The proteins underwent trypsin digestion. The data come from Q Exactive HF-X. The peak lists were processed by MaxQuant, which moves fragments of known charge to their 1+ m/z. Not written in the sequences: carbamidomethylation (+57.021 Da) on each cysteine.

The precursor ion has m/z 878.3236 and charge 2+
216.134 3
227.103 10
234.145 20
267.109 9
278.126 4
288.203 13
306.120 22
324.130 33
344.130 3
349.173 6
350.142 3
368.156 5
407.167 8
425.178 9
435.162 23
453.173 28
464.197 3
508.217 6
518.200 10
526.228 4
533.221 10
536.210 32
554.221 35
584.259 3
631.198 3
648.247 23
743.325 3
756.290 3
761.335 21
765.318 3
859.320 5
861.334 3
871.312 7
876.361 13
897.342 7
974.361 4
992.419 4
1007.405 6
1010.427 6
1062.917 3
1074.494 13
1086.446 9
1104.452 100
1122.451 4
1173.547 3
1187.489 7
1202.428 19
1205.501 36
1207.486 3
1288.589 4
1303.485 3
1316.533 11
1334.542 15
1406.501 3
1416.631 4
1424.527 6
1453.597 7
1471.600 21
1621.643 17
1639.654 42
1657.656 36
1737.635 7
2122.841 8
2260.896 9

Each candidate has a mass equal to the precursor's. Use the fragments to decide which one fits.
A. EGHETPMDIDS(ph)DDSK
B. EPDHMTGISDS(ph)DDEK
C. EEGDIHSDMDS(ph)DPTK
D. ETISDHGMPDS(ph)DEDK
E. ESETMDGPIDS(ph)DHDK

A
Compare the matched b and y ions: 11 for A, 1 for B, 0 for C, 0 for D and 0 for E.

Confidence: 99%
Fragment ions: y2-H2O (216.134); y2 (234.145); int HE (267.109); b3-H2O (306.120); b3 (324.130); int PMD (344.130); y3 (349.173); int HET (368.156); a4 (425.178); b4-H2O (435.162); b4 (453.173); y4 (464.197); a5 (526.228); y5-H3PO4 (533.221); b5-H2O (536.210); b5 (554.221); y5 (631.198); y6-H3PO4 (648.247); b14-H3PO4++ (756.290); y7-H3PO4 (761.335); y8-H3PO4 (876.361); b8 (897.342); b9-H2O (992.419); y9-H3PO4 (1007.405); b9 (1010.427); y10-H3PO4 (1104.452); y10 (1202.428); y11-H3PO4 (1205.501); y11 (1303.485); y12-H3PO4 (1334.542); b13-H3PO4 (1424.527); y13-H3PO4 (1471.600)